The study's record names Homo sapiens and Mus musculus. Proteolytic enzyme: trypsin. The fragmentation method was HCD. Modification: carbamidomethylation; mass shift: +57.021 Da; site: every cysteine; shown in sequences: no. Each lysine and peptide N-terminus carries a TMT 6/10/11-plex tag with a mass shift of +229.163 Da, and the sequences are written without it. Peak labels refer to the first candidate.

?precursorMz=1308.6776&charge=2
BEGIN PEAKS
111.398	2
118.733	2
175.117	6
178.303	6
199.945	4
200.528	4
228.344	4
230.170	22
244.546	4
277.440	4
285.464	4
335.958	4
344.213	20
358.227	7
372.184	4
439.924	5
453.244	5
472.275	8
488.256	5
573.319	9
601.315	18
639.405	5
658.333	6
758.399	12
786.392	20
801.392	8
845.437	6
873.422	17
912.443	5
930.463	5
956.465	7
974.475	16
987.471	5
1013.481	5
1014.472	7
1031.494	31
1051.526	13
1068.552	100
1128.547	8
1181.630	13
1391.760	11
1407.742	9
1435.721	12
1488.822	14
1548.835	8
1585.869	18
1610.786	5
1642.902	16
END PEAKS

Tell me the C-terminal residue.
It is arginine (R).

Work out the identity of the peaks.
1068.552 (y11+), 1031.494 (b8+), 230.170 (whole tag), 786.392 (b5+), 344.213 (b1+), 1585.869 (y16+), 601.315 (b3+), 873.422 (b6+), 1642.902 (y17+), 974.475 (b7+), 1488.822 (y15+), 1181.630 (y12+), 1051.526 (y11-NH3+), 758.399 (a5+), 1435.721 (b12+), 1391.760 (y14+), 573.319 (a3+), 1407.742 (a12+), 472.275 (b2+), 801.392 (y8+), 1548.835 (b13+), 1128.547 (b9+), 1014.472 (b8-NH3+), 956.465 (b7-H2O+), 175.117 (y1+), 658.333 (b4+), 1013.481 (b8-H2O+), 453.244 (int(PGLGQ)), 488.256 (y5+)

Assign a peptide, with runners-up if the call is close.
NQEGQSTGPPPLIPGLGQQGAQGR (0.90)

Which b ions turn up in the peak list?
b1, b2, b3, b4, b5, b6, b7, b8, b9, b12 and b13.

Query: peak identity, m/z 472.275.
m/z 472.275 is assigned as b2+, that is, the first 2 residues (NQ), charge 1+.

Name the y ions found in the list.
y1, y5, y8, y11, y12, y14, y15, y16 and y17.

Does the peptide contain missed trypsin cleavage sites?
None were missed.